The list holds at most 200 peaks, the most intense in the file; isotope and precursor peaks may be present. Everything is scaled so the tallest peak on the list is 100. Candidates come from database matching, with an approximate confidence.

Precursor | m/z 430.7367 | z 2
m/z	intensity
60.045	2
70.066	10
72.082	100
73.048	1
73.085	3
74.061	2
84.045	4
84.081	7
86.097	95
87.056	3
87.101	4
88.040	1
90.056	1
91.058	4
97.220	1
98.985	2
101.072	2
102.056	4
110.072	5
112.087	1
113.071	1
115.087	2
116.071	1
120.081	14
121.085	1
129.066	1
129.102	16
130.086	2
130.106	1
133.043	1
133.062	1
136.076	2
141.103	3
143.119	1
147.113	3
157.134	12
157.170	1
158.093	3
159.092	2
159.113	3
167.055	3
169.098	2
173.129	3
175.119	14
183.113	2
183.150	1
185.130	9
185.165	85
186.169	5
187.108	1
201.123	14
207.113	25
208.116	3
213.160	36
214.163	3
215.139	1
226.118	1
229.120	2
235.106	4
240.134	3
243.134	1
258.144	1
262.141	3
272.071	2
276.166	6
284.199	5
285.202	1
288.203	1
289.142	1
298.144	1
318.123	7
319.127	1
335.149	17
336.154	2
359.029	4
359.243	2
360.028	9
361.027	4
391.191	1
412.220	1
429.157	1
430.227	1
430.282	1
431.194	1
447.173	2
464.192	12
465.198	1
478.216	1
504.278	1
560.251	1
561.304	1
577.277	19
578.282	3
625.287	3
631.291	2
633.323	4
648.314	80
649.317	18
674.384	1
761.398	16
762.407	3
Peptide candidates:
#1 VLALEC[Carbamidomethyl]R, probability 99%
Modifications: carbamidomethylation on C6 | Elemental formula: C36H65N11O11S | Calculated mass: 859.4586 Da | Error: +0.3 ppm | Share of listed intensity explained: 73% | Bond coverage: 6 of 6 | Protein match: Lipoprotein (MXAN_3274, Q1D7A0) | Location: 41-47 | Order not fixed by the main ion series: none
Fragment ions:
72.082 → imm. V
86.097 → imm. L/I
185.165 → a_2
648.314 → y_5
213.160 → b_2
577.277 → y_4
649.317 → y_5 isotope
335.149 → y_2
761.398 → y_6
175.119 → y_1
464.192 → y_3
157.134 → int LA-CO
185.130 → int LA
318.123 → y_2-NH3
186.169 → a_2 isotope
284.199 → b_3
87.101 → imm. L/I isotope
102.056 → imm. E
84.045 → imm. E-H2O
158.093 → y_1-NH3
762.407 → y_6 isotope
578.282 → y_4 isotope
214.163 → b_2 isotope
73.085 → imm. V isotope
336.154 → y_2 isotope
631.291 → y_5-NH3
465.198 → y_3 isotope
112.087 → imm. R-NH3
285.202 → b_3 isotope
215.139 → int LE-CO
289.142 → y_4^2+
560.251 → y_4-NH3
243.134 → int LE
133.043 → imm. C(cam)
319.127 → y_2-NH3 isotope

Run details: The biological source of the sample is Myxococcus xanthus DK 1622. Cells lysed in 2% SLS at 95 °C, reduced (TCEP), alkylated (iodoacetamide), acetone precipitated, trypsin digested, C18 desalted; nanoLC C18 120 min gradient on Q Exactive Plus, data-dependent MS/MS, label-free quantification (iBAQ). Enzyme: trypsin.